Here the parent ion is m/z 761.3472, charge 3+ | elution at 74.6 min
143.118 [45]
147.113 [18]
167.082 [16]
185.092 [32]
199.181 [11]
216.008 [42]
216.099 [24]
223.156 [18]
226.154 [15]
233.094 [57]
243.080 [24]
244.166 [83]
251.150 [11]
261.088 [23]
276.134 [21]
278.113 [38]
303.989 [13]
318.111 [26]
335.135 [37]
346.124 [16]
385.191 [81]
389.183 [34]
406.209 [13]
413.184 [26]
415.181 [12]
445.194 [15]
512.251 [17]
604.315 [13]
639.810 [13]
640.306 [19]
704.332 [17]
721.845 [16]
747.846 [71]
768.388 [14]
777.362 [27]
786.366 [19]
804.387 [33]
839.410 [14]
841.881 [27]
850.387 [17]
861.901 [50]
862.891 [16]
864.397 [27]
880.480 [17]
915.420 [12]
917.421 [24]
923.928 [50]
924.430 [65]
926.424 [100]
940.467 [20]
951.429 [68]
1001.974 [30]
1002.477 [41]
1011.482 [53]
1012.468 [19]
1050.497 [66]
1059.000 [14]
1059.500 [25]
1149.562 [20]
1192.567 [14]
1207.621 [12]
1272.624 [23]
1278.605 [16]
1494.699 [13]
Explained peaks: 216.099 is internal QS, 233.094 is a2, 243.080 is b2-H2O, 261.088 is b2, 318.111 is b3, 346.124 is internal SEE, 389.183 is y6(2+), 413.184 is b4-H2O, 415.181 is internal GIED, 445.194 is internal EDIS, 512.251 is y4, 639.810 is y11(2+), 640.306 is y5, 704.332 is y12(2+), 747.846 is y13(2+), 777.362 is y6, 804.387 is y14(2+), 861.901 is y15(2+), 864.397 is y7, 917.421 is y16-H2O(2+), 926.424 is y16(2+), 951.429 is y8, 1002.477 is y18-H2O(2+), 1011.482 is y18(2+), 1050.497 is y9, 1149.562 is y10, 1278.605 is y11, 1494.699 is y13
Best match: EMGIEDISEEVVSSHQSYSR (99%)
Formula: C94H148N26O38S
Monoisotopic mass: 2281.0169 Da
Precursor mass error: +1.3 ppm
Matched intensity: 50%
Bonds covered: 15 of 19
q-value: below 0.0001
Taxon: Bos taurus
Order not shown by the fragments: E1-M2, S17-R20

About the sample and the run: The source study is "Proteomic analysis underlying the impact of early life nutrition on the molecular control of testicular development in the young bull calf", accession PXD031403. The origin of the sample is Bos taurus. Holstein bull calves were fed a high or moderate plane of nutrition for the first 12 weeks of life. Testes parenchyma proteomes were compared to see how early life nutrition affects testicular development. Proteins were digested with trypsin. Instrument = Q Exactive; fragmentation = HCD.